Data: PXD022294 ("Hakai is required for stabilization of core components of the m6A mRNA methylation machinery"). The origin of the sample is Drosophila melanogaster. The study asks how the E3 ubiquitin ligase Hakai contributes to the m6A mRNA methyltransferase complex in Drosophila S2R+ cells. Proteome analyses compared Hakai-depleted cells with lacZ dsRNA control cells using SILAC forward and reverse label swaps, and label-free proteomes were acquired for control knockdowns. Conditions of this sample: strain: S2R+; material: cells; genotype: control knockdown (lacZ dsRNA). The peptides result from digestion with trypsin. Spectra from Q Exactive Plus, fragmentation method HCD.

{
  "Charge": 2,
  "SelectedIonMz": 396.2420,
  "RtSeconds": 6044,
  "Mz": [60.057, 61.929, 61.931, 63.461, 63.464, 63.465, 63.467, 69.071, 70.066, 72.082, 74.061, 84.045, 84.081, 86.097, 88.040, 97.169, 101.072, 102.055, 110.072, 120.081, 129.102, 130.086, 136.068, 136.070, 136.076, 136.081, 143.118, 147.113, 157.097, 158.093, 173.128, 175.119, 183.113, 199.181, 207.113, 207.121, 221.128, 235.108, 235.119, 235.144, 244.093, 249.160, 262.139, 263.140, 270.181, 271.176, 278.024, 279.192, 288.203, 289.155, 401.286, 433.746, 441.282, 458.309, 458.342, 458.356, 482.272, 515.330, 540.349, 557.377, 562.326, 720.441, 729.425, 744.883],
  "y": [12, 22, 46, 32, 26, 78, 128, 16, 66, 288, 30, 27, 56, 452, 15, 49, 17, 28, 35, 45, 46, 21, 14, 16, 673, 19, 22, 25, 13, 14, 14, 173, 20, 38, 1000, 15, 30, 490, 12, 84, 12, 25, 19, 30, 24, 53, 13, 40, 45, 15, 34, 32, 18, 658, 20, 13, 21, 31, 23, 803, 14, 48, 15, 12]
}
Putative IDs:
1. AYVGLLR (near certain)
PTMs: none | Elemental formula: C37H62N10O9 | Calculated mass: 790.4701 Da | Precursor mass error: -0.9 ppm | Backbone bonds with an ion: 6 of 6 | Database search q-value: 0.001 | Protein's organism: Drosophila melanogaster | Order not shown by the fragments: none
Peak annotations: y1 (175.119); y2 (288.203); y3 (401.286); y4 (458.309); y5 (557.377); y5²⁺ (279.192); y6 (720.441); b2 (235.108); y1-NH3 (158.093); y2-NH3 (271.176); y4-NH3 (441.282); y5-NH3 (540.349); a2 (207.113); int(VG-CO) (129.102); int(VG) (157.097); int(YV-CO) (235.144); int(YV) (263.140); int(VGL) (270.181); Imm-V (72.082); Imm-L/I (86.097); Imm-Y (136.076)